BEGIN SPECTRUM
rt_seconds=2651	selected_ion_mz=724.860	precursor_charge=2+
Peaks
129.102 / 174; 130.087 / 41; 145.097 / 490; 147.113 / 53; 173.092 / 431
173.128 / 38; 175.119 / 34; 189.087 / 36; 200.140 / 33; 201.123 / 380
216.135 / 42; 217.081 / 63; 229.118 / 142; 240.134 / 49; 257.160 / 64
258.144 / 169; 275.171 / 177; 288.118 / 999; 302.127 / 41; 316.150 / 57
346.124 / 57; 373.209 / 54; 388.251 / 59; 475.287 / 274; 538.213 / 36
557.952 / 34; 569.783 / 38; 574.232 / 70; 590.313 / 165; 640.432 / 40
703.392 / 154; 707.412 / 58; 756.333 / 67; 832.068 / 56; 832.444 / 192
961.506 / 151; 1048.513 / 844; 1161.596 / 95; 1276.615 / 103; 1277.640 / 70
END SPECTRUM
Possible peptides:
1) TADISEELDSIQK - 0.99
Modifications: none | Calculated monoisotopic mass: 1447.7042 Da | Matched intensity: 86% | Bond coverage: 10 of 12 | Measured neutral mass: 1447.705 Da | Order not shown by the fragments: T1-A2, S5-E6
Fragment ions:
288.12 → b3
1048.51 → y9
145.10 → a2
173.09 → b2
201.12 → internal IS
475.29 → y4
832.44 → y7
275.17 → y2
129.10 → y1-H2O
258.14 → y2-NH3
590.31 → y5
703.39 → y6
229.12 → internal DI
1276.62 → y11
1161.60 → y10
257.16 → y2-H2O
217.08 → internal SE
388.25 → y3
346.12 → internal SEE
316.15 → internal DIS
147.11 → y1
130.09 → y1-NH3
173.13 → internal IS-CO
189.09 → internal SE-CO

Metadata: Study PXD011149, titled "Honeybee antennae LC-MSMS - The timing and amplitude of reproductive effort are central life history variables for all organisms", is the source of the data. The sample comes from Apis mellifera. Digestion protease: trypsin. Instrument of acquisition: Q Exactive.